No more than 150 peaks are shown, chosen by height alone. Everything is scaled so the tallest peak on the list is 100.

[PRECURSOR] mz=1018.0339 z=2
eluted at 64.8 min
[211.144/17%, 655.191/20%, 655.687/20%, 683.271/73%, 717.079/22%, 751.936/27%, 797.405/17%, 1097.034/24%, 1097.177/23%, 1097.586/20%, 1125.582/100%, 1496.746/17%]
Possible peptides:
1. IPLSQEEIPLQGHAFEAR (60%)
Annotated peaks: {"1125.582": "y10", "1496.746": "y13", "211.144": "b2", "797.405": "b7"}

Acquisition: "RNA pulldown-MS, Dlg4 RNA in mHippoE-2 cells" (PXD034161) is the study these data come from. Sample origin: Mus musculus. The study seeks RNA-binding proteins that prefer m6A-modified RNA, using a biotinylated RNA bait from a known m6A site in the Dlg4 (PSD-95) mRNA 3'-UTR. Lysates of a mouse hippocampal cell line were pulled down with m6A-RNA, unmodified A-RNA or no RNA, and the eluates were compared by proteomics. Sample conditions: strain: mHippoE-2; material: hippocampal cell line lysate; extract: RNA pulldown, streptavidin-agarose, biotin elution. Digestion was done with trypsin. The mass spectrometer used for acquisition was Q Exactive HF.